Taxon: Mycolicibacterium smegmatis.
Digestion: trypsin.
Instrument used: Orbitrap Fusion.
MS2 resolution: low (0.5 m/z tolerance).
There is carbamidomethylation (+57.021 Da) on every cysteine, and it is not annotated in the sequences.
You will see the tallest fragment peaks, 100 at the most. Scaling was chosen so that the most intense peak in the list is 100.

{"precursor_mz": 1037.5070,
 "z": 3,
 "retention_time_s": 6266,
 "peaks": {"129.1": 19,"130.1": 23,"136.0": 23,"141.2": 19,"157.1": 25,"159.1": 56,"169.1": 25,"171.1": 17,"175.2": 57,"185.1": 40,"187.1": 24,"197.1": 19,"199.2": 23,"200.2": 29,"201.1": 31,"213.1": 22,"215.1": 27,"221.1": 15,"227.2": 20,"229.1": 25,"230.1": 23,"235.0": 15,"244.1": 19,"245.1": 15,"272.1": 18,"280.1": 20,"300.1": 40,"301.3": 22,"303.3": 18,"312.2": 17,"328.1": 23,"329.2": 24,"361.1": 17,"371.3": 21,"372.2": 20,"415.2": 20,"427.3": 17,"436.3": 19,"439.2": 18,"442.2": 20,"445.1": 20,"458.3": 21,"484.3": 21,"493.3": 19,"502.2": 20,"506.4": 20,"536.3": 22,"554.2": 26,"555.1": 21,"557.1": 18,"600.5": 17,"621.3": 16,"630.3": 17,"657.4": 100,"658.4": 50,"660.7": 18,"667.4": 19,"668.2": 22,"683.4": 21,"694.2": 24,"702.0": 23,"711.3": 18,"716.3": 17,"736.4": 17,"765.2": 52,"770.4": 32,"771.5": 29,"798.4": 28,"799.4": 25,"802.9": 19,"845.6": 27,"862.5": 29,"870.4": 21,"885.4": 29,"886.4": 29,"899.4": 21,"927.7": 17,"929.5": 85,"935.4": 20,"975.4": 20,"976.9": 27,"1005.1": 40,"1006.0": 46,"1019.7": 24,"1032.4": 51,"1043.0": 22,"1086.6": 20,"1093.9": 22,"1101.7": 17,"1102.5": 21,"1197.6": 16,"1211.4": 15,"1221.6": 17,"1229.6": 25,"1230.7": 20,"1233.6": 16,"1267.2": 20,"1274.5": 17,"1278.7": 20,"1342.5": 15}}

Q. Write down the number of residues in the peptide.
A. 28 residues.

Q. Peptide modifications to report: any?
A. Modifications to report: none.

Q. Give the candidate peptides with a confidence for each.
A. VDIAFNNAGISPPEDDLIENTDLPAWQR [99%]

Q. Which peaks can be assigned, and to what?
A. y1 = 175.2, y2 = 303.3, y5 = 657.4, y6 = 770.4, y10 = 1229.6, y17(2+) = 1005.1, b2 = 215.1, b3 = 328.1, b11 = 1102.5, b19(2+) = 1006.0, y1-H2O = 157.1, b2-H2O = 197.1, a2 = 187.1, a3 = 300.1, a4 = 371.3, W immonium = 159.1, y5 iso1 = 658.4, y10 iso1 = 1230.7

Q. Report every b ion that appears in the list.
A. b2, b3, b11 and b19.

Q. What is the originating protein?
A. Short chain dehydrogenase (MSMEG_2598, A0QVJ7), residues 82 to 109.

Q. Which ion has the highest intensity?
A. m/z 657.4 is assigned as y5, that is, the last 5 residues (PAWQR), charge 1+.

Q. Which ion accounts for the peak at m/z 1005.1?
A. What appears at m/z 1005.1 is y17(2+), namely the last 17 residues (PPEDDLIENTDLPAWQR), charge 2+.